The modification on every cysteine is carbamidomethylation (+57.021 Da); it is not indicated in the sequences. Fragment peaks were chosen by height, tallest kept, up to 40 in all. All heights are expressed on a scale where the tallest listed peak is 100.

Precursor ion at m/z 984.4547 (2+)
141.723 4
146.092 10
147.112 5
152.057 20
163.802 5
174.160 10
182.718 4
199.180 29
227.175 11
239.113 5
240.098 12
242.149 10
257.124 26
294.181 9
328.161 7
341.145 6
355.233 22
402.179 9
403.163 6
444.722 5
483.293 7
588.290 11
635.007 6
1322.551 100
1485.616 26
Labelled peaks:
147.112	y_1
294.181	y_2
588.290	y_4
1322.551	y_10
1485.616	y_11
227.175	b_2
355.233	b_3
483.293	b_4
199.180	a_2
242.149	LQ internal
257.124	QQ internal
341.145	PDQ internal
Peptide call: ILQQYPDQCSFYMFK, probability 99%
Modifications: only the fixed ones
Calculated mass: 1966.8957 Da
Precursor mass error: -0.5 ppm
Explained intensity: 72%
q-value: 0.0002
From protein: Lipid droplet localized protein (ldp-1, Q9GZE9)
Order not fixed by the main ion series: P6-F11, Y12-M13

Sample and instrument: Derived from Caenorhabditis elegans. Experimental condition: material: whole worm lysate, RNA bait pulldown; time: gravid adult; medium: NGM plates with E. coli HB101. Proteolysis was carried out with trypsin. Which instrument? Q Exactive. The software merged each recognised isotope cluster into one peak at charge 1.